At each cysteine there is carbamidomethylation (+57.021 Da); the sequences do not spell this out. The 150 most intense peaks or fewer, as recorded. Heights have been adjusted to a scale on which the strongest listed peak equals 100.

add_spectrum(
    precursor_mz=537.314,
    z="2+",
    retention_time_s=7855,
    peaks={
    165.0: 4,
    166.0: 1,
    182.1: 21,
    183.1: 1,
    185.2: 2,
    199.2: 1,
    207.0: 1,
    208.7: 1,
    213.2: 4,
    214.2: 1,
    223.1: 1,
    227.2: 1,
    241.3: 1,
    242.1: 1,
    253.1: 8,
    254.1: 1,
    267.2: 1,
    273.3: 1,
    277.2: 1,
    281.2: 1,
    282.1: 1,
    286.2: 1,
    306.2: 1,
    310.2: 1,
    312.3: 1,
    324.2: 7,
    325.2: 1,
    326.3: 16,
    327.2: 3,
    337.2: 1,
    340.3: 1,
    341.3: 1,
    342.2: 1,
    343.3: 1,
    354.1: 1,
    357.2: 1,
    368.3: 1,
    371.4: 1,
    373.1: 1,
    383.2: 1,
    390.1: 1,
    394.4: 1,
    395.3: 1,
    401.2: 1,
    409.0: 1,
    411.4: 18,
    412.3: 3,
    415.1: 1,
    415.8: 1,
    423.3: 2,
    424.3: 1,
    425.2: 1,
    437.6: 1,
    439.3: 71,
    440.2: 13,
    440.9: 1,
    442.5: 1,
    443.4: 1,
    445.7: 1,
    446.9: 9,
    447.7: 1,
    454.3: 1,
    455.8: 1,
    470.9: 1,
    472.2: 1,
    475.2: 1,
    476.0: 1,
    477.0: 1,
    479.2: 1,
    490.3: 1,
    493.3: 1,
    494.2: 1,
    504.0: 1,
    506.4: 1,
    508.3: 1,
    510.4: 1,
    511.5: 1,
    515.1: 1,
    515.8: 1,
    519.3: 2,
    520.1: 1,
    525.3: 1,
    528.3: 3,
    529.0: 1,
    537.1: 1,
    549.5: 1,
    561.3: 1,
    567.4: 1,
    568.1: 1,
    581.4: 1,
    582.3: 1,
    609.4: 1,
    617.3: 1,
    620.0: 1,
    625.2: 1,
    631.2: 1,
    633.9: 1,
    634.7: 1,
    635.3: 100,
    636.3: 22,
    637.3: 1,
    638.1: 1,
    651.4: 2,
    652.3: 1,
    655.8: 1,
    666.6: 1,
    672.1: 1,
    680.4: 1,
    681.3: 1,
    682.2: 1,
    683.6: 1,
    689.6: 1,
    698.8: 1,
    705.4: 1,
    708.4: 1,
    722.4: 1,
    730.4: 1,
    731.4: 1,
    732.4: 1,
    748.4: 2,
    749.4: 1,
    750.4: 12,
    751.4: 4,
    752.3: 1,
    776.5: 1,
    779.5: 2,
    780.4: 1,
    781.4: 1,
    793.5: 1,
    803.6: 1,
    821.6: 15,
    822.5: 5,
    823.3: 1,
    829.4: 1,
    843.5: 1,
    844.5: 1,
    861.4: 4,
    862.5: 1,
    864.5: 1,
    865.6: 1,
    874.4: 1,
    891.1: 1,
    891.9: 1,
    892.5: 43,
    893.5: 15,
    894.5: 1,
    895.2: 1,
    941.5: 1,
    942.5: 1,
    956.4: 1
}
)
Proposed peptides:
1. LVLIPDVAAY	0.90
Mods: none | Elemental formula: C52H84N10O14 | Monoisotopic mass: 1072.6168 Da | Matched intensity: 86% | Bond coverage: 6 of 9 | Source protein: IgGFc-binding protein (FCGBP, Q9Y6R7) | Residues: 333-342
Peaks accounted for: 635.3: y6+, 439.3: b4+, 892.5: b9+, 636.3: y6+ iso1, 182.1: y1+, 411.4: a4+, 326.3: b3+, 821.6: b8+, 893.5: b9+ iso1, 440.2: b4+ iso1, 750.4: b7+, 253.1: y2+, 324.2: y3+, 822.5: b8+ iso1, 751.4: b7+ iso1, 213.2: b2+, 861.4: y8+, 165.0: y1-NH3+, 528.3: p-H2O++, 862.5: y8+ iso1

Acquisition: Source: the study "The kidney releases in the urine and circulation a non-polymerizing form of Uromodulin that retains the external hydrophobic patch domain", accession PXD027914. The sample was taken from Homo sapiens. Recorded for this sample: method: Orbitrap Fusion Lumos, chymotrypsin digest, CID. Peptides were produced with chymotrypsin as the protease. Method used for fragmentation: CID. Fragment masses are of low resolution, good to about 0.5 m/z.